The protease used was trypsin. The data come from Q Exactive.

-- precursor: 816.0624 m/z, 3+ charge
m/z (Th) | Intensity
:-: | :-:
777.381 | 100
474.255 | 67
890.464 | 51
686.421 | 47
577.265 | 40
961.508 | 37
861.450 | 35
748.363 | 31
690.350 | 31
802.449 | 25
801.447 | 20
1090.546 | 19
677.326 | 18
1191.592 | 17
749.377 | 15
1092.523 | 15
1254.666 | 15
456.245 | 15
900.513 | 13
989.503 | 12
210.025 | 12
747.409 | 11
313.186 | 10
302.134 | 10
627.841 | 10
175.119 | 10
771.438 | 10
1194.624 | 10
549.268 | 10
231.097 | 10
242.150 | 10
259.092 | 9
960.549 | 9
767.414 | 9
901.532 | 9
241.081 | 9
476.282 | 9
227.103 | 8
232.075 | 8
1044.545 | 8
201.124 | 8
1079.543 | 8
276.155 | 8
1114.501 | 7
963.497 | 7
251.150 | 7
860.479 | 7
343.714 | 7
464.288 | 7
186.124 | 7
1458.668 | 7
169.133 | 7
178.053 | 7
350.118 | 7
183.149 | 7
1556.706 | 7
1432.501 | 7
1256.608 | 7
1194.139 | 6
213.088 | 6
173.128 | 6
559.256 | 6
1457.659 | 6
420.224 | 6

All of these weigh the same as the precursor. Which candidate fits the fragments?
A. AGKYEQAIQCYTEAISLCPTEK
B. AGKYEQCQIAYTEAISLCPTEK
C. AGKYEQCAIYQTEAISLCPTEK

The peptide is AGKYEQAIQCYTEAISLCPTEK (A). Matched b and y ions: 18 for A, 14 for B and 13 for C.

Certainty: 99%
Annotated peaks:
* 276.155 = y2
* 474.255 = y4
* 577.265 = y5
* 690.350 = y6
* 777.381 = y7
* 890.464 = y8
* 961.508 = y9
* 1090.546 = y10
* 1191.592 = y11
* 1457.659 = y13
* 420.224 = b4
* 549.268 = b5
* 677.326 = b6
* 748.363 = b7
* 861.450 = b8
* 989.503 = b9
* 1092.523 = b10
* 1556.706 = b14
* 456.245 = y4-H2O
* 559.256 = y5-H2O
* 173.128 = internal-IS-CO
* 186.124 = internal-GK
* 201.124 = internal-IS
* 213.088 = internal-TE-H2O
* 231.097 = internal-TE
* 232.075 = internal-QC
* 242.150 = internal-IQ
* 302.134 = internal-TEA
* 313.186 = internal-QAI
* 1458.668 = y13 isotope